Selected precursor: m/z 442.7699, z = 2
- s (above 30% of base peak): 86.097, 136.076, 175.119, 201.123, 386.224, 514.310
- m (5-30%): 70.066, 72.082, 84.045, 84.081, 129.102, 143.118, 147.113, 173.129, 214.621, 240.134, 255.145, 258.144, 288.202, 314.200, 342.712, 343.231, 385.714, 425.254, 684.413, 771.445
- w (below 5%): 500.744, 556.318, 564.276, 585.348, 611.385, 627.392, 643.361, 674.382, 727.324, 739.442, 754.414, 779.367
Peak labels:
- 86.097: imm(L/I)
- 386.224: y8++
- 514.310: y5
- 201.123: b2
- 84.081: imm(K-NH3)
- 173.129: a2
- 129.102: y1-H2O
- 684.413: y7
- 70.066: imm(P)
- 771.445: y8
- 240.134: b3-H2O
- 258.144: b3
- 147.113: y1
- 342.712: y7++
- 314.200: y6++
- 627.392: y6
- 754.414: y8-NH3
Peptide call: LSGLGGPRK
Estimated probability: 99%
Modified residues: none; Elemental formula: C38H69N13O11; Bond coverage: 5 of 8; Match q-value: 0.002; Taxon: Mus musculus; Precursor neutral mass: 883.525 Da; Order not fixed by the main ion series: G5-R8

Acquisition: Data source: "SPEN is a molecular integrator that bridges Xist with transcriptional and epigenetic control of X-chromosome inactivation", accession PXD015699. In terms of species, the sample is from Mus musculus. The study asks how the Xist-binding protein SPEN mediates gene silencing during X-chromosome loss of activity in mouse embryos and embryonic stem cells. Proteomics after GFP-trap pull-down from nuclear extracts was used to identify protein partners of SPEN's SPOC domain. The sample: material: nuclear extract; extract: GFP-trap immunoprecipitate. Enzyme: trypsin. These are HCD spectra acquired on Q Exactive HF-X.